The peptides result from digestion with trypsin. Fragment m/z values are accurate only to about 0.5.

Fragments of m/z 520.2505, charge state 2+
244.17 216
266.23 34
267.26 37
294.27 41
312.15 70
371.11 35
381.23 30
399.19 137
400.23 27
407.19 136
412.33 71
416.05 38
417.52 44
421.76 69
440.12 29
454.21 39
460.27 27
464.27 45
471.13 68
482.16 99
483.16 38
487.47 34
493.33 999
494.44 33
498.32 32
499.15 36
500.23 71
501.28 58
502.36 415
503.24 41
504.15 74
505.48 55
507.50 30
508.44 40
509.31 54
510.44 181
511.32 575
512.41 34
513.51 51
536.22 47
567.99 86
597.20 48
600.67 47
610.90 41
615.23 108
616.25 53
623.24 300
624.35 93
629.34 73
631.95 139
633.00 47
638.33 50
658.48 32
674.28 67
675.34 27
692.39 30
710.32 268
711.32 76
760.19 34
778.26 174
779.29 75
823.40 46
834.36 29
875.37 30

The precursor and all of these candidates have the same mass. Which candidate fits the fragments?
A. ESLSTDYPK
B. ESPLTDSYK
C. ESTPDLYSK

Pick A, ESLSTDYPK.

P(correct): 0.99
Peak labels: 244.17 y2 | 399.19 b4-H2O | 400.23 b4-H2O iso1 | 407.19 y3 | 500.23 b5-H2O | 511.32 prec-H2O++ | 615.23 b6-H2O | 616.25 b6-H2O iso1 | 623.24 y5 | 624.35 y5 iso1 | 692.39 y6-H2O | 710.32 y6 | 711.32 y6 iso1 | 778.26 b7-H2O | 779.29 b7-H2O iso1 | 823.40 y7 | 875.37 b8-H2O